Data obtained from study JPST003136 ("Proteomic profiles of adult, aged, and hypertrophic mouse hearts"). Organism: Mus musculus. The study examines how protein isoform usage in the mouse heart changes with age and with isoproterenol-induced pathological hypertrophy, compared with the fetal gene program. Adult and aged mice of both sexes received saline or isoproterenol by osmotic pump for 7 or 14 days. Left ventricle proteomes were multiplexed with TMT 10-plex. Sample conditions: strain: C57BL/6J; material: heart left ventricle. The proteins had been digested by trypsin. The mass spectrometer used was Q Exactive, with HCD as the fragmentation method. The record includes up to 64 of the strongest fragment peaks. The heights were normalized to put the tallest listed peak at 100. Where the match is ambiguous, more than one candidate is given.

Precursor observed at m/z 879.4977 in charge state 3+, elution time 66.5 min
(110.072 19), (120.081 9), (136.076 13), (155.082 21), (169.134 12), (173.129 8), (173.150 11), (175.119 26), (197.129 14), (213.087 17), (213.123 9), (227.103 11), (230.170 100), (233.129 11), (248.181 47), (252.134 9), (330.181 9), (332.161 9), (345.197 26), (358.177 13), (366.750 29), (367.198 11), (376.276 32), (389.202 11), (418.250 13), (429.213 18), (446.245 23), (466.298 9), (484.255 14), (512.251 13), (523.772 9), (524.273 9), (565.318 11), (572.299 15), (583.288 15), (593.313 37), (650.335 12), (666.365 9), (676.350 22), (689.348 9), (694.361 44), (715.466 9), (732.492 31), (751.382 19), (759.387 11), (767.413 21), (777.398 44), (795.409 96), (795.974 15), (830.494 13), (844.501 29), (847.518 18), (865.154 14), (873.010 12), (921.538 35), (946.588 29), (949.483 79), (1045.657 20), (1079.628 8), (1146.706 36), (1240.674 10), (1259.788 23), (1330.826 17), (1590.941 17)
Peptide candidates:
1. (tmt)-DTFTTPGPPYALTVVDVTK(tmt)R - almost certain
Calculated mass: 2635.4627 Da
Share of listed intensity explained: 74%
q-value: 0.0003
Observed mass: 2635.471 Da
Explained peaks: y1 +R at 175.119, y4 +VTK(tmt) at 732.492, y4^2 at 366.750, y5 +D at 847.518, y6 +V at 946.588, y7 +V at 1045.657, y8 +T at 1146.706, y9 +L at 1259.788, y10 +A at 1330.826, y12 +PY at 1590.941, y12^2 at 795.974, y13^2 +P at 844.501, y14^2 +G at 873.010, y15^2 +P at 921.538, b1 +(tmt)-D at 345.197, b2 +T at 446.245, b3 +F at 593.313, b4 +T at 694.361, b5 +T at 795.409, b7 +PG at 949.483, y4-17 at 715.466, y5-17 at 830.494, b4-18 at 676.350, b5-18 at 777.398, a2 at 418.250, a3 at 565.318, a4 at 666.365, a5 at 767.413, int(PG) at 155.082, int(PGP) at 252.134, int(PYA) at 332.161, int(PPY) at 358.177, int(PPYA) at 429.213, int(PGPPY) at 512.251, int(PGPPYA) at 583.288, imm(F) at 120.081, imm(Y) at 136.076, cleaved tag at 230.170